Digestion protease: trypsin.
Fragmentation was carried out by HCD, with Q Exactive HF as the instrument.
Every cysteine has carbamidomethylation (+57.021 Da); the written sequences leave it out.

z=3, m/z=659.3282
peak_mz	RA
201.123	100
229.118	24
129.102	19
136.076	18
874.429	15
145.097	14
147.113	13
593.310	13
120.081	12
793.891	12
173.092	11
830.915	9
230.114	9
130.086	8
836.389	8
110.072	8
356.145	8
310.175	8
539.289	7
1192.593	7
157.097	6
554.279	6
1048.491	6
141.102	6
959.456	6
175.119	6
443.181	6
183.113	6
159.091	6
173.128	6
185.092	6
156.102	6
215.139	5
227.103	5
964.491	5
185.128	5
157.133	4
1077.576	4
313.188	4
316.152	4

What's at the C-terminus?
K = lysine.

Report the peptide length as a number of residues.
Number of residues: 16.

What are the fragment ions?
m/z 147.113: y1 +K
m/z 310.175: y2 +Y
m/z 593.310: y4 +PW
m/z 836.389: y6 +NE
m/z 964.491: y7 +K
m/z 1077.576: y8 +L
m/z 539.289: y8++
m/z 1192.593: y9 +D
m/z 830.915: y13++
m/z 554.279: y13+++
m/z 874.429: y14++ +S
m/z 229.118: b2 +DI
m/z 316.152: b3 +S
m/z 129.102: y1-H2O
m/z 130.086: y1-NH3
m/z 201.123: a2
m/z 157.097: internal SP-CO
m/z 185.092: internal SP
m/z 227.103: internal PE
m/z 356.145: internal PEE
m/z 136.076: Y immonium
m/z 159.091: W immonium

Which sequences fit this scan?
DISPEEIDLKNEPWYK
How sure: 0.99